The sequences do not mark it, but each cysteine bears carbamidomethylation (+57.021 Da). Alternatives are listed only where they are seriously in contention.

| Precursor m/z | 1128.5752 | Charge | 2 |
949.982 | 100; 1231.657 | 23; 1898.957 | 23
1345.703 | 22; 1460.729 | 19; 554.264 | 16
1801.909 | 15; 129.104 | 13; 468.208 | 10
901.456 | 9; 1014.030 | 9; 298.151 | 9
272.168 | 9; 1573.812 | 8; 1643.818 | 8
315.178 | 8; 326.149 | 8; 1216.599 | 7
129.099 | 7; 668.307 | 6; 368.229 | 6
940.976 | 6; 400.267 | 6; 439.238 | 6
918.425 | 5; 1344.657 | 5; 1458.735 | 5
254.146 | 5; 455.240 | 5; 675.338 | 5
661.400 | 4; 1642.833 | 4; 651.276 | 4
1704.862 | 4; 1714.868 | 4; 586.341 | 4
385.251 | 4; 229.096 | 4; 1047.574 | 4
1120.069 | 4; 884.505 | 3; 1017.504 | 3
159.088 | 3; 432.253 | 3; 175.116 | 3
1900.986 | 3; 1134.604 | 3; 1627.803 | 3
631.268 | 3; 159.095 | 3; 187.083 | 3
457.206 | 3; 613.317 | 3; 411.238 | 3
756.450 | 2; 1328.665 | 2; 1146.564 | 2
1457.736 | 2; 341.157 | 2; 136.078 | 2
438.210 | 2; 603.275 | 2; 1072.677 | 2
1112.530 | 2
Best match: (+43.01)-WKPPMIDNPSYQGIWKPR (confident, 99%)
Theoretical neutral mass: 2255.1310 Da
Precursor error: +2.2 ppm
Organism: Homo sapiens
Precursor neutral mass: 2255.136 Da
Fragment matches:
136.078  immonium Y
341.157  b2-NH3
400.267  y3
438.210  b3-NH3
439.238  internal PPMI
455.240  b3
554.264  internal PPMID
586.341  y4
668.307  internal PPMIDN
756.450  y6
884.505  y7
901.456  y15++
940.976  y16-H2O++
949.982  y16++
1014.030  y17++
1047.574  y8
1120.069  precursor-NH3++
1134.604  y9
1231.657  y10
1328.665  y11-NH3
1345.703  y11
1460.729  y12
1573.812  y13
1704.862  y14
1801.909  y15
1898.957  y16

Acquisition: The sample is from Homo sapiens. The sample: clinical group: histologically normal; time: fetal; material: testis; extract: basic reversed-phase peptide fractionation; method: basic reversed-phase fractionation, LTQ Orbitrap Elite; fraction: 01. Protein digestion was performed with trypsin. Tandem mass spectra were obtained by HCD.